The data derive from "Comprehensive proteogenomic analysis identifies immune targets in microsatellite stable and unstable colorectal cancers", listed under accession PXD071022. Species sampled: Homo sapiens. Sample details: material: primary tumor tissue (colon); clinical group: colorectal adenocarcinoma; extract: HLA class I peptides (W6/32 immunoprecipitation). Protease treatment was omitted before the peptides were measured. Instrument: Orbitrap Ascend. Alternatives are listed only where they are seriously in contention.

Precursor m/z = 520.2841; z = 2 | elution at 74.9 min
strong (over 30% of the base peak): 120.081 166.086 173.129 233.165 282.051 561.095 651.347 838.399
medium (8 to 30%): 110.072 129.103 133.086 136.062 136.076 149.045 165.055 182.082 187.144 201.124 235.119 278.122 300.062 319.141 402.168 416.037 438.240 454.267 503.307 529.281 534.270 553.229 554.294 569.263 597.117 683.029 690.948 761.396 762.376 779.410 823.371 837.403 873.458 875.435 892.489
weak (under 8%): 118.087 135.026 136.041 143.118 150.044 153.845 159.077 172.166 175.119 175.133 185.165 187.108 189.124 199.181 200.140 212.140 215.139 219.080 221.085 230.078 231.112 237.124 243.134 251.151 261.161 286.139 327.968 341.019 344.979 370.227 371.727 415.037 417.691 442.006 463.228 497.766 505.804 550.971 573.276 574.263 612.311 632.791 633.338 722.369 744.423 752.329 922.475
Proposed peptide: FLQPHLDAV (0.99)
Modifications: none
Molecular formula: C49H74N12O13
Calculated mass: 1038.5498 Da
Error: +3.7 ppm
Matched intensity: 28%
Bond coverage: 6 of 8
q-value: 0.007
From protein: Syndetin (VPS50, Q96JG6)
Measured neutral mass: 1038.554 Da
Order taken from the database: H5-D7
Peak assignments: 110.072: H immonium, 118.087: y1, 120.081: F immonium, 189.124: y2, 233.165: a2, 261.161: b2, 286.139: y3-H2O, 438.240: y8-NH3++, 463.228: int(PHLD), 534.270: int(PHLDA), 554.294: y5, 633.338: y6-H2O, 651.347: y6, 761.396: y7-H2O, 762.376: y7-NH3, 779.410: y7, 892.489: y8, 922.475: b8